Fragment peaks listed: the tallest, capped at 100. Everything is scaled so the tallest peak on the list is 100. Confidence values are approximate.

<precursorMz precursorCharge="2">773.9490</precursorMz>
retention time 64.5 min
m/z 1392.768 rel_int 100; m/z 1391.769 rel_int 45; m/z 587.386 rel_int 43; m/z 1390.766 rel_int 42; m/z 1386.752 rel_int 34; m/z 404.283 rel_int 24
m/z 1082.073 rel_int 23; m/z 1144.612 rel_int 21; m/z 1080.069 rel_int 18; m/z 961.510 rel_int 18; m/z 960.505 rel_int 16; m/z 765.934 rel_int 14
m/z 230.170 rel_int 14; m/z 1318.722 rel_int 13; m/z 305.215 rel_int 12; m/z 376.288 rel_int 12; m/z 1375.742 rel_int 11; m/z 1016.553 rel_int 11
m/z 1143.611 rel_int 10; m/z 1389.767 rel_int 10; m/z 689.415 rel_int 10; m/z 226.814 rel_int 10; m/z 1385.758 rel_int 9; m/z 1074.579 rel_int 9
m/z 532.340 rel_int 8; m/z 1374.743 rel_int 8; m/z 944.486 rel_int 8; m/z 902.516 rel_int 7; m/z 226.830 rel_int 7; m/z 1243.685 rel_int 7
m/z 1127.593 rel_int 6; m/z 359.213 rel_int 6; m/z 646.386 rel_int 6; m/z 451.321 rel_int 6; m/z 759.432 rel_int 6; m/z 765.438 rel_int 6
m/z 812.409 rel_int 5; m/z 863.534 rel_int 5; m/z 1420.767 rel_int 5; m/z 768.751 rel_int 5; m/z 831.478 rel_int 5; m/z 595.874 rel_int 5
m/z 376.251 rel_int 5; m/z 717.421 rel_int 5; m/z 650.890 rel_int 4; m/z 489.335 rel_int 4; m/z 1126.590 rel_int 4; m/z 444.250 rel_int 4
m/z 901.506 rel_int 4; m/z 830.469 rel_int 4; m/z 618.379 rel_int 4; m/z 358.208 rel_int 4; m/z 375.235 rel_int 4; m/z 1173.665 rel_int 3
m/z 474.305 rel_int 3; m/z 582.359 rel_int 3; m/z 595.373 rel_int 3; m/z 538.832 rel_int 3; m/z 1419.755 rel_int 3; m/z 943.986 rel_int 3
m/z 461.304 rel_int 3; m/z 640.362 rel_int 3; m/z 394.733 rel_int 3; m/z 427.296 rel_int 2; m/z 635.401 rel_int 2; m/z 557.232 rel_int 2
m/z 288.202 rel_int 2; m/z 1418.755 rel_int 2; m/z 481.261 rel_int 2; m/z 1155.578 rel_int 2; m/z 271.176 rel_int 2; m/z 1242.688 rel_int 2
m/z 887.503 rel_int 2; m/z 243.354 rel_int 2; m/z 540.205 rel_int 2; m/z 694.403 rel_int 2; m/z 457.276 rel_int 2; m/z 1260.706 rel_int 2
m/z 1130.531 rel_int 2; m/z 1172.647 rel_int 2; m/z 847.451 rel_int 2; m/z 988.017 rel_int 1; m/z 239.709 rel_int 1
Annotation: 288.202 [y2], 375.235 [y3], 474.305 [y4], 587.386 [y5], 759.432 [y7], 830.469 [y8], 901.506 [y9], 1143.611 [y11], 404.283 [b1], 532.340 [b2], 646.386 [b3], 717.421 [b4], 960.505 [b7], 1172.647 [b9], 271.176 [y2-NH3], 358.208 [y3-NH3], 457.276 [y4-NH3], 1126.590 [y11-NH3], 376.288 [a1], 765.438 [precursor-NH3²⁺], 305.215 [tag ion], 961.510 [b7 isotope]
Ranked matches:
1. (tmtpro)-VQNAAGDIVSLR 99%
PTMs: a TMTpro tag on the N-terminus
Chemical formula: C60[13C]7H116N18[15N]2O21
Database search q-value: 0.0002
Precursor neutral mass: 1545.883 Da
Residues the ladder does not order: G6-D7, L11-R12

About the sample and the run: For digestion, trypsin was used. The measurements were made on Orbitrap Fusion Lumos.